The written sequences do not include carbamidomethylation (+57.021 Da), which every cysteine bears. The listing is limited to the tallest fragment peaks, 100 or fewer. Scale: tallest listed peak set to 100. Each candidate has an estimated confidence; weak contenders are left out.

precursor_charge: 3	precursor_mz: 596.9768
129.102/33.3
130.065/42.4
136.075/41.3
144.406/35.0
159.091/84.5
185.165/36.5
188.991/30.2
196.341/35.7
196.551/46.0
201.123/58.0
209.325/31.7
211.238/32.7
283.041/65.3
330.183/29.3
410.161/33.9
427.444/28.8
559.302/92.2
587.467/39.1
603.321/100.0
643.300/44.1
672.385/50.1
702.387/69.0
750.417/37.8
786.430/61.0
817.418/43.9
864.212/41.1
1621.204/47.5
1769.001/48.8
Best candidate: RASLMLNWDVSNGVAR
Confidence: probable
Not ruled out: -
Mods: none; Formula: C76H125N25O23S; Precursor error: -0.8 ppm; Intensity explained: 37%; Source protein: Urocanate hydratase (UROC1, A0A671VXR9); Taxon: Sparus aurata; Order not shown by the fragments: R1-M5, S11-R16
Marked peaks:
- 603.321: y6
- 559.302: b5
- 159.091: immonium W
- 702.387: y7
- 786.430: b7
- 672.385: b6
- 817.418: y8

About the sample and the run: In terms of species, the sample is from Sparus aurata. Recorded for this sample: material: liver; trial: overcrowding; time: 54 days. Protease used: trypsin. Data acquired on Q Exactive.